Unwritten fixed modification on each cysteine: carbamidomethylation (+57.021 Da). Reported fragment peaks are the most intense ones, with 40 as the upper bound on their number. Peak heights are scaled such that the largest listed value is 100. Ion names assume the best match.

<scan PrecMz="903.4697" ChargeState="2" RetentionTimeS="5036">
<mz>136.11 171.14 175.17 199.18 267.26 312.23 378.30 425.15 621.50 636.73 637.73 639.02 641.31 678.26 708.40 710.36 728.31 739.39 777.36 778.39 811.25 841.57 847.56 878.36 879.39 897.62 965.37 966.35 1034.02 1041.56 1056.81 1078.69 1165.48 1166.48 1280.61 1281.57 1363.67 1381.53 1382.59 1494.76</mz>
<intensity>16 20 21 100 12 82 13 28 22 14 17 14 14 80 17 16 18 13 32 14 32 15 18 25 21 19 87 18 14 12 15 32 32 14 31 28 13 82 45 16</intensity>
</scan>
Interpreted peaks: 378.30 is y3; 621.50 is y5; 678.26 is y6; 777.36 is y7; 878.36 is y8; 965.37 is y9; 1078.69 is y10; 1165.48 is y11; 1280.61 is y12; 1381.53 is y13; 1494.76 is y14; 199.18 is b2; 312.23 is b3; 425.15 is b4; 641.31 is b6; 728.31 is b7; 841.57 is b8; 1363.67 is y13-18; 710.36 is b7-18; 171.14 is a2; 778.39 is y7 iso1; 966.35 is y9 iso1; 1166.48 is y11 iso1; 1281.57 is y12 iso1; 1382.59 is y13 iso1
Proposed sequence: VVLITDSLSTVGNECAK (confidence 99%)
Precursor mass error: +0.4 ppm | Matched intensity: 78% | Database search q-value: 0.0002 | Order not shown by the fragments: N13-E14, C15-K17

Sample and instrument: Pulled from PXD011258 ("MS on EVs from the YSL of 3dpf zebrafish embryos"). The sample was sourced from Danio rerio. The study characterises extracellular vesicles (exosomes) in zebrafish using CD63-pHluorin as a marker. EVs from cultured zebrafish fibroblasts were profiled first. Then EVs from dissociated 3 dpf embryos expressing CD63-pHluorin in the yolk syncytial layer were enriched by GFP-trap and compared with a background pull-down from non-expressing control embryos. Proteins were digested with trypsin. Instrument: LTQ Orbitrap; fragmentation: HCD. Fragment masses are of low resolution, good to about 0.5 m/z.